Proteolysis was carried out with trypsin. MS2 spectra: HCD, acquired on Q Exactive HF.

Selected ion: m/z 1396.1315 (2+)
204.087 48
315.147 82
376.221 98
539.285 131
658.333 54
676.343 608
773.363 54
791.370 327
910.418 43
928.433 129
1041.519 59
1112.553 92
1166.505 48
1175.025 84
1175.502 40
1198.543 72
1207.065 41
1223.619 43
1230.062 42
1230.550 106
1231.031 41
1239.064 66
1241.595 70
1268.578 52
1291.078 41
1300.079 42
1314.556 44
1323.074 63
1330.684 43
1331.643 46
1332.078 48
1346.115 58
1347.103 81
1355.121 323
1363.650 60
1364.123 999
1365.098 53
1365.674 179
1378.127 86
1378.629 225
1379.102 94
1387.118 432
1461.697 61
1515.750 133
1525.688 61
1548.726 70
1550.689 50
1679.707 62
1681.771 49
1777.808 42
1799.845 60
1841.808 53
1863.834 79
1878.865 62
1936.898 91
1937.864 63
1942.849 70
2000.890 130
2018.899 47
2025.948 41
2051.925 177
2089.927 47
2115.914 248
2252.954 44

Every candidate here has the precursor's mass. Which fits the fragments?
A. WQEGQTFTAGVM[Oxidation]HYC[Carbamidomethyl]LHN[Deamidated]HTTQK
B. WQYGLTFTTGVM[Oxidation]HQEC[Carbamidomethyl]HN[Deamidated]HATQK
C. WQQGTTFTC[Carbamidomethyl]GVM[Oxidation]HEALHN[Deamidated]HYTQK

Best fit: C

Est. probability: 0.99
Peaks accounted for: y3 +TQK 376.221 | y4 +Y 539.285 | y5 +H 676.343 | y6 +N[Deamidated] 791.370 | y7 +H 928.433 | y8 +L 1041.519 | y9 +A 1112.553 | y10 +E 1241.595 | y12 +M[Oxidation]H 1525.688 | y14 +GV 1681.771 | y15 +C[Carbamidomethyl] 1841.808 | y16 +T 1942.849 | y17 +F 2089.927 | y20++ +GTT 1175.025 | y21++ +Q 1239.064 | b2 +WQ 315.147 | b14 1679.707 | b16 +AL 1863.834 | b17 +H 2000.890 | b18 +N[Deamidated] 2115.914 | b19 +H 2252.954 | b22++ +YTQ 1323.074 | y5-H2O 658.333 | y6-H2O 773.363 | y7-H2O 910.418 | y12-CH4SO 1461.697 | y15-CH4SO 1777.808 | y16-CH4SO 1878.865 | y20-NH3++ 1166.505 | y21-CH4SO++ 1207.065 | y21-H2O++ 1230.062 | y21-NH3++ 1230.550 | b22-NH3++ 1314.556 | prec-CH4SO++ 1364.123 | prec-H2O++ 1387.118